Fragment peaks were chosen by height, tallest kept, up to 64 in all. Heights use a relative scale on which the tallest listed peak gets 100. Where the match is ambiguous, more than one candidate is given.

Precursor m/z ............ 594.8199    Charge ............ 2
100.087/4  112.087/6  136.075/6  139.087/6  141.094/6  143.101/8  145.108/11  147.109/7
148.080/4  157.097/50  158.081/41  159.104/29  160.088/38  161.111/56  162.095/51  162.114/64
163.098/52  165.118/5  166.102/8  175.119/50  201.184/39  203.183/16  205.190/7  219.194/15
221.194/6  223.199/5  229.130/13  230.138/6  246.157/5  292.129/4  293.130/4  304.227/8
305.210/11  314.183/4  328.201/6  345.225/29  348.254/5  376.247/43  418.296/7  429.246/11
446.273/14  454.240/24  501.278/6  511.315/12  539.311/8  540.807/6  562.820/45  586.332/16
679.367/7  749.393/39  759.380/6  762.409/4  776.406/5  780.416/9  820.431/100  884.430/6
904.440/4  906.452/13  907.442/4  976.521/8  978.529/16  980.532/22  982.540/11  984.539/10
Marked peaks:
- 175.119: y1 +R
- 246.157: y2 +A
- 345.225: y3 +V
- 446.273: y4 +T
- 376.247: b1 +[+304.2054]-A
- 539.311: b2 +Y
- 229.130: y2-17
- 328.201: y3-17
- 429.246: y4-17
- 586.332: y6-64
- 749.393: y7-64
- 780.416: b5-64
- 348.254: a1
- 511.315: a2
- 562.820: precursor-64(2+)
- 112.087: immonium R-17
- 136.075: immonium Y
Top hit: [+304.2054]-AYGM[+15.9949]TVAR
Estimated confidence: very strong, 99%
Calculated mass: 1187.6275 Da
Matched intensity: 28%
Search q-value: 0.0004
Organism: Phaeodactylum tricornutum
Order taken from the database: G3-M4

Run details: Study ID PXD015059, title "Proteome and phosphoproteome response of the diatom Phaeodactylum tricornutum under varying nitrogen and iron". Source organism: Phaeodactylum tricornutum. The sample: material: cells. The digestion used trypsin. Instrument for these spectra: LTQ Orbitrap Velos.